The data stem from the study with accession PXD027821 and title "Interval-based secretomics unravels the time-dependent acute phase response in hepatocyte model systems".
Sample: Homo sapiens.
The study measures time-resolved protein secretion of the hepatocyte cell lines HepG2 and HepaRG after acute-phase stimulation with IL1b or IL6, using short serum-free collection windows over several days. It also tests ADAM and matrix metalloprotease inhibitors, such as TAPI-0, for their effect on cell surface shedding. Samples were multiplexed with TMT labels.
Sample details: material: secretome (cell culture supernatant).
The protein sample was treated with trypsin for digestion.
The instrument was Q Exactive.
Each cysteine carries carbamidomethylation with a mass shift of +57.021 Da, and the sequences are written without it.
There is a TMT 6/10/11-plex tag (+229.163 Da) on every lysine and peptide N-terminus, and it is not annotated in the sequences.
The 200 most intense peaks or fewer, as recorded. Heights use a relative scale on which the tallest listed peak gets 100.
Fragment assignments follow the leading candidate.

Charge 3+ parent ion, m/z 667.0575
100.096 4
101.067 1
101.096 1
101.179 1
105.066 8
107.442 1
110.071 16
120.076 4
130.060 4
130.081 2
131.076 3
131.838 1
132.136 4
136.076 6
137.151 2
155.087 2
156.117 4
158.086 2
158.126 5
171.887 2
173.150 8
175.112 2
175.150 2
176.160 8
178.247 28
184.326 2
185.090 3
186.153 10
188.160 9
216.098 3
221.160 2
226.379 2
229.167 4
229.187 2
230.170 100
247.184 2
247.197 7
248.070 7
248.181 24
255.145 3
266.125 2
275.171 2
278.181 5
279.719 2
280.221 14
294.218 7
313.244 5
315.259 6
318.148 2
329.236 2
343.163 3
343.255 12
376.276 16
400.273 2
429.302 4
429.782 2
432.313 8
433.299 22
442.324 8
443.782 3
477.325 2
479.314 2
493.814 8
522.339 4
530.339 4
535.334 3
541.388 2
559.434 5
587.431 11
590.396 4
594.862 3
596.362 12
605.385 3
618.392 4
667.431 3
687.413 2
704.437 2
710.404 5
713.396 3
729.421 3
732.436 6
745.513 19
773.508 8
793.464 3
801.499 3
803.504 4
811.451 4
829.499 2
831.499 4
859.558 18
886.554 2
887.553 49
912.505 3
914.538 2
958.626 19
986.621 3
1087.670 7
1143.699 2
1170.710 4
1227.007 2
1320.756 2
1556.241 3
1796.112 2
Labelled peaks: 376.276 -> y1 +K, 433.299 -> y2 +G, 596.362 -> y3 +Y, 710.404 -> y4 +N, 811.451 -> y5 +T, 912.505 -> y6 +T, 587.431 -> b1 +K, 294.218 -> b1^2, 773.508 -> b2 +W, 887.553 -> b3 +N, 986.621 -> b4 +V, 493.814 -> b4^2, 1087.670 -> b5 +T, 594.862 -> b6^2 +T, 535.334 -> b5-H2O^2, 1170.710 -> b6-H2O, 559.434 -> a1, 745.513 -> a2, 859.558 -> a3, 958.626 -> a4, 136.076 -> immonium Y, 230.170 -> cleaved tag
Peptide call: KWNVTTTNYGK [99%]
Elemental formula: C83[13C]12H150N19[15N]3O24
Error: -0.0 ppm
Backbone bonds with an ion: 10 of 10
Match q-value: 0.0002
Protein match: E3 ubiquitin-protein ligase RNF123 (RNF123, Q5XPI4)
Position in protein: 180-190
Order taken from the database: none